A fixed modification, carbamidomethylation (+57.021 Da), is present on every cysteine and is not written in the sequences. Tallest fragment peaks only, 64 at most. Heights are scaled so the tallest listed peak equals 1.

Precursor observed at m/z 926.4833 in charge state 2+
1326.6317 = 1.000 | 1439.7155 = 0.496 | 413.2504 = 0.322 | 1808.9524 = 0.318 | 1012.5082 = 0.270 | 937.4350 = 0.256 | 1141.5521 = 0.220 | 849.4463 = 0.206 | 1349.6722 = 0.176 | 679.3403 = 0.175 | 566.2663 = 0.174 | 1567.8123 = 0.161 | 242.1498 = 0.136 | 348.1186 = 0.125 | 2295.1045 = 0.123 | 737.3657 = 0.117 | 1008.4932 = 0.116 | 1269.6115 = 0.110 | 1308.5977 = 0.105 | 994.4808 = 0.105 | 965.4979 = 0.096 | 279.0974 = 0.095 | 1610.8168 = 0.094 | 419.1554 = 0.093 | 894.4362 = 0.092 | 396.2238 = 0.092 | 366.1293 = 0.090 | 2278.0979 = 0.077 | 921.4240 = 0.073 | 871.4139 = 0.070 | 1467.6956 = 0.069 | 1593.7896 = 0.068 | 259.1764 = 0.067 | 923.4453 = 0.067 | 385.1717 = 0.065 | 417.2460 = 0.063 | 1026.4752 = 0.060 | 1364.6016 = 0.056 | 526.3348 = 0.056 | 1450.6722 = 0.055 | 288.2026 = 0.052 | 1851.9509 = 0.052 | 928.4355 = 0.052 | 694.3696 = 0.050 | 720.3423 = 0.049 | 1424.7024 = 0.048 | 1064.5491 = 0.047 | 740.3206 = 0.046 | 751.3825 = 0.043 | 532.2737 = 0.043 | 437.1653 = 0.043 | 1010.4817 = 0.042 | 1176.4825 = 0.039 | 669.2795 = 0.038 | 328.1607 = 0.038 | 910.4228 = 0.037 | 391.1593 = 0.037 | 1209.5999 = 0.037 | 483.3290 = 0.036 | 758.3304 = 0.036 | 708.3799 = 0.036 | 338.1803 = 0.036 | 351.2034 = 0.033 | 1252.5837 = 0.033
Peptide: LQK[Carbamyl]IGQEYGIFDEIR
Reliability: high
Other candidates: none
Mods: carbamylation on K3
Elemental formula: C83H130N22O26
Calculated monoisotopic mass: 1850.9527 Da
Error: -0.3 ppm
Backbone bonds with an ion: 11 of 14
Protein: Succinylornithine transaminase/acetylornithine aminotransferase (aruC, O30508)
Protein positions: 322-336
Precursor neutral mass: 1850.952 Da
Peak labels: [(242.1498, "b2"), (288.2026, "y2"), (396.2238, "b3-NH3"), (413.2504, "b3"), (417.2460, "y3"), (526.3348, "b4"), (532.2737, "y4"), (679.3403, "y5"), (849.4463, "y7"), (1012.5082, "y8"), (1141.5521, "y9"), (1252.5837, "y10-NH3"), (1269.6115, "y10"), (1326.6317, "y11"), (1439.7155, "y12"), (1593.7896, "y13-NH3"), (1610.8168, "y13"), (1851.9509, "parent")]

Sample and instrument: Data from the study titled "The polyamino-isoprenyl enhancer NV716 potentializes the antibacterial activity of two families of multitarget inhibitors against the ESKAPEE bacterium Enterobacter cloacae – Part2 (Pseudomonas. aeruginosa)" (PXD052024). The sample was taken from Pseudomonas aeruginosa BWHPSA046. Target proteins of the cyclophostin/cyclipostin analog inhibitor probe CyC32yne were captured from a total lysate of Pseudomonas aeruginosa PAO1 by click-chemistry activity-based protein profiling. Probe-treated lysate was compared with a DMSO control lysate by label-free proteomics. The sample: strain: PAO1; material: total cell lysate; extract: streptavidin enrichment of desthiobiotin-clicked proteins. For digestion, trypsin was used. Data acquired on Q Exactive Plus. Peaks come from MaxQuant's processed lists, in which most multiply charged fragments are given as 1+.